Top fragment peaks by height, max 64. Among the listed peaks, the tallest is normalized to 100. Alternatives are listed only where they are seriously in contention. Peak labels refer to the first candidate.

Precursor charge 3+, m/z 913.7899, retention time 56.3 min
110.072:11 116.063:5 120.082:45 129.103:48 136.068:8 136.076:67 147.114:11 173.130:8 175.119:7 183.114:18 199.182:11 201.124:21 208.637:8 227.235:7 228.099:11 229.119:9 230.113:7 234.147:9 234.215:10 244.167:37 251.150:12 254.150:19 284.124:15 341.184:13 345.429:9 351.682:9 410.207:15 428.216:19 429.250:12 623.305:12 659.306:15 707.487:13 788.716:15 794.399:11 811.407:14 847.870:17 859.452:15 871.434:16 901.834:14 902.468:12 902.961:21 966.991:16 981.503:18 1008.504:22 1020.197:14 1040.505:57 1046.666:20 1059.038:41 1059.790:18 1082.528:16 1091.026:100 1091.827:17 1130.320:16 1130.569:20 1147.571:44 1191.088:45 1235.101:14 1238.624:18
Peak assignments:
| m/z | ion |
|---|---|
| 120.082 | imm. F |
| 129.103 | y(1)-H2O+ |
| 136.076 | imm. Y |
| 147.114 | y(1)+ |
| 173.130 | a(2)+ |
| 183.114 | b(2)-H2O+ |
| 201.124 | b(2)+ |
| 234.147 | y(2)+ |
| 244.167 | a(3)+ |
| 254.150 | b(3)-H2O+ |
| 341.184 | b(4)-H2O+ |
| 428.216 | b(5)-H2O+ |
| 623.305 | y(6)-NH3+ |
| 902.468 | y(17)++ |
| 966.991 | y(18)++ |
| 981.503 | y(10)+ |
| 1008.504 | y(19)-CH4SO++ |
| 1040.505 | y(19)++ |
| 1082.528 | y(20)-NH3++ |
| 1091.026 | y(20)++ |
| 1147.571 | y(21)++ |
| 1191.088 | y(22)++ |
| 1238.624 | y(12)+ |
Peptide call: LSASSLTM[Oxidation]ESFAFLWAGGRASYGVSK
Confidence in the match: very likely, 90%
Other candidates: none found
Mods: oxidation on M8 | Molecular formula: C123H187N31O38S | Calculated mass: 2738.3374 Da | Precursor mass error: +3.8 ppm | Protein: Heterogeneous nuclear ribonucleoprotein U (HNRNPU, Q00839) | Protein's organism: Homo sapiens | Residues the ladder does not order: L1-S2, A3-S4, S10-L14, W15-A16, G17-V24

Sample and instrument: The analysed material came from Homo sapiens. Digested with trypsin. Frag. method: HCD.